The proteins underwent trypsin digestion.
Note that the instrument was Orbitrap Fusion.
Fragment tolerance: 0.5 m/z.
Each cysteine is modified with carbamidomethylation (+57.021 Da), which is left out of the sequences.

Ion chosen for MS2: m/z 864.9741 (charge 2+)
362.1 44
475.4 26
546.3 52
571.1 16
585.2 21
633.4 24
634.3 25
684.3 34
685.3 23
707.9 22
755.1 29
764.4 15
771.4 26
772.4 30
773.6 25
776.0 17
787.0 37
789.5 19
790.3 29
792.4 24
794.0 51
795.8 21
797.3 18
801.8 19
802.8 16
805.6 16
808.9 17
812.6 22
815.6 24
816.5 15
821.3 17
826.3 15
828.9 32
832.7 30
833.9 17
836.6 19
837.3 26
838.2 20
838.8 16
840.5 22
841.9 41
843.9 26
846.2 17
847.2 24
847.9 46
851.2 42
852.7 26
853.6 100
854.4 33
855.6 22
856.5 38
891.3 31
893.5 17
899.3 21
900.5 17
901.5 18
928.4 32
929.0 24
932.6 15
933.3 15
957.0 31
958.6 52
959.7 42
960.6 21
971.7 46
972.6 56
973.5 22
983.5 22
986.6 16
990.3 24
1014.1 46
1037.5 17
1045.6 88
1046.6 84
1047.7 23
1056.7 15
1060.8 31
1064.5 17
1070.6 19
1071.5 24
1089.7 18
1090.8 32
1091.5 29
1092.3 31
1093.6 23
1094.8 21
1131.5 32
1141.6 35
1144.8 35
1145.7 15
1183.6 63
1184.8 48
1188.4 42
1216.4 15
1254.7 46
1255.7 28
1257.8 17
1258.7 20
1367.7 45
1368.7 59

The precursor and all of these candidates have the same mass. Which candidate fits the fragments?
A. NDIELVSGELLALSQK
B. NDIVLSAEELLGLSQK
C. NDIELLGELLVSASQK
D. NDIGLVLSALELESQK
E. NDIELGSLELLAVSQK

Select A (NDIELVSGELLALSQK).

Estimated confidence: firm
Fragment assignments:
y(3): 362.1
y(4): 475.4
y(5): 546.3
b(5): 585.2
b(6): 684.3
b(7): 771.4
y(7): 772.4
y(8): 901.5
y(9): 958.6
y(10): 1045.6
b(10): 1070.6
y(11): 1144.8
y(11) iso1: 1145.7
b(11): 1183.6
b(12): 1254.7
b(12) iso1: 1255.7
y(12): 1257.8
b(13): 1367.7